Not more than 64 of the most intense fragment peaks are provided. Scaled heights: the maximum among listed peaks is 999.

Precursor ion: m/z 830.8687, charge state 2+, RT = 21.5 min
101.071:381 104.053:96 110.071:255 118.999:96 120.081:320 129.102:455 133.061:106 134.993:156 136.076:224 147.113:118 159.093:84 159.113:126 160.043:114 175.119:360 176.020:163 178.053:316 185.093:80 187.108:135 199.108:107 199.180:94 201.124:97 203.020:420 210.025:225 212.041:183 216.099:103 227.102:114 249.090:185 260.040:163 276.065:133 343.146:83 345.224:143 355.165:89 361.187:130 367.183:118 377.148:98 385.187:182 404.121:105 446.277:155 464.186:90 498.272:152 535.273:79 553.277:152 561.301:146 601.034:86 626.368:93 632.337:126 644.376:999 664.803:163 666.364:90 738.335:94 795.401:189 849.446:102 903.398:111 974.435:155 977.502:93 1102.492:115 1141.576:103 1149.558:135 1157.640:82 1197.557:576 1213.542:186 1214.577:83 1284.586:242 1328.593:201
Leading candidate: M[Oxidation]TQSPSSMYASLGER
How sure: confident
Mods: oxidation on M1; Molecular formula: C67H109N19O26S2; Calculated mass: 1659.7233 Da; Precursor error: -0.2 ppm; Explained intensity: 26%; Bond coverage: 8 of 14; Precursor neutral mass: 1659.723 Da; Residues the ladder does not order: M1-T2, P5-M8, S11-L12, G13-E14
Peak annotations: y11+ (1197.557), immonium Q (101.071), y1+ (175.119), y12+ (1284.586), immonium Y (136.076), y7+ (795.401), b2+ (249.090), y5+ (561.301), y3+ (361.187), y6+ (632.337), b3+ (377.148), immonium M (104.053), b4+ (464.186), b2-CH4SO+ (185.093)

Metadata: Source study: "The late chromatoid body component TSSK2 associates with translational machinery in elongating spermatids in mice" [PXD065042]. Biological source: Mus musculus. The study asks what the late chromatoid body does in elongating mouse spermatids, by identifying proteins that interact with its marker kinase TSSK2. TSSK2 complexes were immunoprecipitated from adult mouse testis lysate in two replicates and compared with a control mouse IgG immunoprecipitation by LC-MS/MS. Digestion: trypsin. Spectra were acquired by HCD fragmentation; the instrument was Q Exactive HF.